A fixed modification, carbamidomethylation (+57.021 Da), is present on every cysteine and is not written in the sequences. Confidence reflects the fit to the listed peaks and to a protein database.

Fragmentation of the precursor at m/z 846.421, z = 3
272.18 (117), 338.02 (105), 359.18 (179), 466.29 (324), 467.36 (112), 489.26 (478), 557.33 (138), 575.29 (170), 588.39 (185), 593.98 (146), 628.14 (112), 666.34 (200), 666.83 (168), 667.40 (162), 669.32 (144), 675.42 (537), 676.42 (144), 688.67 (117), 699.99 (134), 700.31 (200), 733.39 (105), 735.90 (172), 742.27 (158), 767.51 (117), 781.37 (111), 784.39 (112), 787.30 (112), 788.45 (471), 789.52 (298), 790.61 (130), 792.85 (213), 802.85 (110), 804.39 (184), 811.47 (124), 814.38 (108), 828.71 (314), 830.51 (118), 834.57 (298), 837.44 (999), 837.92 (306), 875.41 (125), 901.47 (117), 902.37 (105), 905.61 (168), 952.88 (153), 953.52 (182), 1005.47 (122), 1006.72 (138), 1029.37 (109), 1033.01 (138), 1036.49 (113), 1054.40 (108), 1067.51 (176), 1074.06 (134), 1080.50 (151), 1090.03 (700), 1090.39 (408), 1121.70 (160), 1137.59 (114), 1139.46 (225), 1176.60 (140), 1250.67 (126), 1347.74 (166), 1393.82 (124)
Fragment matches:
359.18 b4+
489.26 y4+
588.39 y5+
675.42 y6+
676.42 y6+ iso1
735.90 y13++
788.45 y7+
789.52 y7+ iso1
804.39 y14++
875.41 b16++
901.47 y8+
1033.01 y18++
1067.51 b10+
1090.03 y19++
1139.46 y20++
Peptide candidates:
- MGAVNCIAIHPDQTQLLSVGQER (99%)
Share of listed intensity explained: 33% | Taxon: Prymnesium parvum | Precursor neutral mass: 2536.241 Da | Residues whose order the peaks leave open: M1-A3, C6-I9, P11-Q15, G20-R23

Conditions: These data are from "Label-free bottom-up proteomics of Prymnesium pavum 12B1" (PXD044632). Sample: Prymnesium parvum. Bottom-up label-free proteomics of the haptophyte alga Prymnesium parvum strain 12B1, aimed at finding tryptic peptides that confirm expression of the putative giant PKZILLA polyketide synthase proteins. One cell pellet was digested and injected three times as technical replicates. Recorded for this sample: strain: 12B1; material: lyophilized cell pellet; extract: tryptic peptides (urea/SDS lysate). Protein digestion was performed with trypsin. Instrument: Orbitrap Fusion; fragmentation: CID. The fragment scans are low resolution (about ±0.5 m/z).